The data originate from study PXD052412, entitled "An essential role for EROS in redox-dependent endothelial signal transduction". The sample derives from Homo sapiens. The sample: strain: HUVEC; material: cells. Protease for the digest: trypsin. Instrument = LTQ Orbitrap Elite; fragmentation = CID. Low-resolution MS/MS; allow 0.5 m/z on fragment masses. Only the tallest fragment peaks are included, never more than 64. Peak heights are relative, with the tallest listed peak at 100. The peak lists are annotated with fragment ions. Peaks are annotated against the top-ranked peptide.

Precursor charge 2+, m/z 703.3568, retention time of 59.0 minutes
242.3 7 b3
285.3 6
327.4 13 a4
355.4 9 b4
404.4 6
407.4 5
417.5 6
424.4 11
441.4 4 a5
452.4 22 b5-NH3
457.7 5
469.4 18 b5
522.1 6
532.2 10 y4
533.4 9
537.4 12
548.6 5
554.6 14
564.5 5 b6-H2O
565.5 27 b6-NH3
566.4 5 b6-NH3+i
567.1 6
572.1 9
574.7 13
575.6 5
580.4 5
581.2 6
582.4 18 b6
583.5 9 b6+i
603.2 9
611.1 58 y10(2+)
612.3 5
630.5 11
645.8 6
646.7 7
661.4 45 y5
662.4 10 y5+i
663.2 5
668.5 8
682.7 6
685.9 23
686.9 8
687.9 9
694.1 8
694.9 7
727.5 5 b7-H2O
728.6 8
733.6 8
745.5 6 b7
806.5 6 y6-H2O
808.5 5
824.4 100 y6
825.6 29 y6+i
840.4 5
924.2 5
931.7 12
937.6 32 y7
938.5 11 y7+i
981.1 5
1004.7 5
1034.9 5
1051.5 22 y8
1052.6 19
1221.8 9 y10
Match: ALGLNIYEQNDR [secure]
Elemental formula: C60H96N18O21
Intensity explained: 60%
Cleavages seen: 7 of 11
Source protein: Moesin (MSN, P26038)
Peptide ends: one end was not made by the enzyme
Stretches of unproven order: A1-L2, Q9-R12